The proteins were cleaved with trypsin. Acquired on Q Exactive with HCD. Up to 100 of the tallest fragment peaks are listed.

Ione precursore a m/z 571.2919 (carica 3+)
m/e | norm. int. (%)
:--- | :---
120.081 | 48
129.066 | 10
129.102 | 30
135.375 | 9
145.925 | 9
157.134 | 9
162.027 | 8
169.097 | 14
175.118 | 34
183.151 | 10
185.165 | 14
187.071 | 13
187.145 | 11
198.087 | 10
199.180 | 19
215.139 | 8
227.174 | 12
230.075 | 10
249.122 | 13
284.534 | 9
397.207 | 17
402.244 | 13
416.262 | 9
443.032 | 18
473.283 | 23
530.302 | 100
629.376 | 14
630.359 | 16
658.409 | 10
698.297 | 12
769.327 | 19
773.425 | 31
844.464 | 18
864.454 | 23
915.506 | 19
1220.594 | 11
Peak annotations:
mz,ion
129.066,int(AG)
169.097,int(PA)
175.118,y1+
187.071,b2+
397.207,int(DPAL)
416.262,y4+
473.283,y5+
530.302,y6+
629.376,y7+
698.297,b7+
769.327,b8+
773.425,y9+
844.464,y10+
Potential peptides:
1. ADDPALDAVAGSVGGALGR | very strong
Elemental formula: C71H118N22O27; Theoretical neutral mass: 1710.8537 Da; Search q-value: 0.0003; Observed mass: 1710.854 Da; Residues the ladder does not order: A1-D2, D3-D7, G11-S12, A16-G18